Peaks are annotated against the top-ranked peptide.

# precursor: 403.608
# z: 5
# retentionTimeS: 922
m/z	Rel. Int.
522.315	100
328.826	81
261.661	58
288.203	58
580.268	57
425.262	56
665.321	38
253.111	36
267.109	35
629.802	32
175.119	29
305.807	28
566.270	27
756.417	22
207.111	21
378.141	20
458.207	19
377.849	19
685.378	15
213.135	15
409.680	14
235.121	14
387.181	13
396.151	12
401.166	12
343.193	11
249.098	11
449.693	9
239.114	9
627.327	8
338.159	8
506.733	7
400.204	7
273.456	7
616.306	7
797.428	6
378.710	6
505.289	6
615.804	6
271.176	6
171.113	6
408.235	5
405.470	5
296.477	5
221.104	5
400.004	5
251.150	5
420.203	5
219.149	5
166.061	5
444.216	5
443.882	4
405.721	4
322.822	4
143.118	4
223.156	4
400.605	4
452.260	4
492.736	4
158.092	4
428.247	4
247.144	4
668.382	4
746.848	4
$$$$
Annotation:
  522.315 y4
  261.661 y4 2+
  288.203 y2
  580.268 b9 2+
  425.262 y3
  665.321 b11 2+
  267.109 b2
  629.802 b10 2+
  175.119 y1
  305.807 b7 3+
  756.417 y6
  378.141 b3-H2O
  458.207 b7 2+
  685.378 y5
  213.135 y3 2+
  409.680 b6 2+
  235.121 internal PH
  387.181 b9 3+
  396.151 b3
  401.166 b6-NH3 2+
  343.193 y5 2+
  249.098 b2-H2O
  449.693 b7-NH3 2+
  239.114 a2
  338.159 b8 3+
  506.733 b8 2+
  400.204 prec-NH3 5+
  273.456 b6 3+
  378.710 y6 2+
  505.289 y4-NH3
  271.176 y2-NH3
  171.113 internal VA
  408.235 y3-NH3
  400.004 prec-H2O 5+
  251.150 internal HL
  420.203 b10 3+
  219.149 internal FV-CO
  444.216 b11 3+ isotope
  443.882 b11 3+
  143.118 internal VA-CO
  223.156 internal HL-CO
  158.092 y1-NH3
  428.247 y7 2+
  247.144 internal FV
  746.848 b12 2+
Sequence: HEEHERPPFVAYPHLR 0.99
PTMs: none
Share of listed intensity explained: 76%
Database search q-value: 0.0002
Protein match: Cytochrome c oxidase subunit 6A1, mitochondrial (Cox6a1, P43024)

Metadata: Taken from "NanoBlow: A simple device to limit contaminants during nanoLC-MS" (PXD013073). The sample originates from Mus musculus. Protease for the digest: trypsin. The fragmentation method was HCD, and the measurements were made on Q Exactive.